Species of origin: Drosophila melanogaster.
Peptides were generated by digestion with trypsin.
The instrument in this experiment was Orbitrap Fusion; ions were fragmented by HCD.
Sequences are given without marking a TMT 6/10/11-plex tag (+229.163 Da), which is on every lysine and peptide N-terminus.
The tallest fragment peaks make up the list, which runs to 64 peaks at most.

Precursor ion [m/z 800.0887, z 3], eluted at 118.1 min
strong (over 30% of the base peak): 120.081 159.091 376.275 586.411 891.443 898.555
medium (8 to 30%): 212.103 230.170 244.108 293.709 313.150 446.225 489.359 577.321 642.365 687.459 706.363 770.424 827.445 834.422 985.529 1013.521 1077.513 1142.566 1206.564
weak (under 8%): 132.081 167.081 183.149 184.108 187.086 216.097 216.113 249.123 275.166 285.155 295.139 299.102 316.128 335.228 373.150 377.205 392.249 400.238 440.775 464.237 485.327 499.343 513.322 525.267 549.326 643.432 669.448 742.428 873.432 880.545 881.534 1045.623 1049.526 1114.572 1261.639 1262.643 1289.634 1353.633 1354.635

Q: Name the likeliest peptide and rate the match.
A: M(+15.99)SIEQGWEFFPNTPIK [0.99]

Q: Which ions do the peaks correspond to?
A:
120.081 F immonium
159.091 W immonium
184.108 int(PN-CO)
212.103 int(PN)
216.097 int(NT)
216.113 int(GW-CO)
230.170 tag ion
244.108 int(GW)
293.709 y3++
295.139 int(PNT-H2O)
313.150 int(PNT)
316.128 int(WE)
335.228 y4-H2O++
373.150 int(GWE)
376.275 y1
377.205 b1
392.249 y5-H2O++
400.238 b2-CH4SO
440.775 y6-H2O++
446.225 b2-H2O
464.237 b2
489.359 y2
513.322 b3-CH4SO
549.326 a3
577.321 b3
586.411 y3
642.365 b4-CH4SO
669.448 y4-H2O
687.459 y4
706.363 b4
770.424 b5-CH4SO
827.445 b6-CH4SO
834.422 b5
873.432 b6-H2O
880.545 y6-H2O
881.534 y6-NH3
891.443 b6
898.555 y6
1013.521 b7-CH4SO
1045.623 y7
1049.526 a7
1077.513 b7
1142.566 b8-CH4SO
1206.564 b8
1289.634 b9-CH4SO
1353.633 b9
1354.635 b9 isotope

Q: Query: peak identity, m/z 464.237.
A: The annotation at m/z 464.237 is b2, which stands for the first 2 residues (MS), charge 1+.

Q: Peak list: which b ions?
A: b1, b2, b3, b4, b5, b6, b7, b8 and b9.

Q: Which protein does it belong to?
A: NADH dehydrogenase [ubiquinone] 1 alpha subcomplex subunit 11 (ND-B14.7, Q7JYH3), residues 126 to 141.